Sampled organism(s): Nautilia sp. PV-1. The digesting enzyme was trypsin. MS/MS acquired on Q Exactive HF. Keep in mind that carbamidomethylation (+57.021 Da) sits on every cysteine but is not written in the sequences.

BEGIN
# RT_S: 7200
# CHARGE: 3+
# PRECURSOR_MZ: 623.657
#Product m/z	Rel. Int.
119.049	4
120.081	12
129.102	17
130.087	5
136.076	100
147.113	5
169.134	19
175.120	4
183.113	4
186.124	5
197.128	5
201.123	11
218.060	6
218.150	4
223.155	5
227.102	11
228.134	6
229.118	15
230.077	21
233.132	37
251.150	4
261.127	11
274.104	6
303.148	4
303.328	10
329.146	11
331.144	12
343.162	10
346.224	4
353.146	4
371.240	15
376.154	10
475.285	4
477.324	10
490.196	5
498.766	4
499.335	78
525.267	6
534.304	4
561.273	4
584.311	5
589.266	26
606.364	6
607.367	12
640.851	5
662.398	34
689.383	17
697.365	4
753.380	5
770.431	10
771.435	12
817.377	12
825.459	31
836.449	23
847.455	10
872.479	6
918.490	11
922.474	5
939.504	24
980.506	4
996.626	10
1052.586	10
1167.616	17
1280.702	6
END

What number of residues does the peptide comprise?
Residues: 15.

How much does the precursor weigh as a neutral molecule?
Applying (m/z − 1.00728) × 3 yields 1867.949 Da.

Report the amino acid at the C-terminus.
K (lysine).

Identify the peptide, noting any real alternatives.
#1 M[+15.9949]LDNVIDLNYYPVRK - 99%

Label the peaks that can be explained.
129.102: y1-H2O
130.087: y1-NH3
136.076: Imm-Y
147.113: y1
197.128: b2-CH4SO
201.123: int LD-CO
228.134: int LN
229.118: int LD
230.077: int DN
233.132: a2
261.127: b2
329.146: int DNV
343.162: int LDN
376.154: b3
490.196: b4
499.335: y4
525.267: b5-CH4SO
561.273: a5
584.311: y9^2+
589.266: b5
640.851: y10^2+
662.398: y5
753.380: b7-CH4SO
817.377: b7
825.459: y6
922.474: y7-NH3
939.504: y7
980.506: b9-CH4SO
1052.586: y8
1167.616: y9
1280.702: y10

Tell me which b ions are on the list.
b2, b3, b4, b5 and b7.

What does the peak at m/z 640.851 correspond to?
m/z 640.851 represents y10^2+, namely the last 10 residues (IDLNYYPVRK), charge 2+.

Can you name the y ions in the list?
y1, y4, y5, y6, y7, y8, y9 and y10.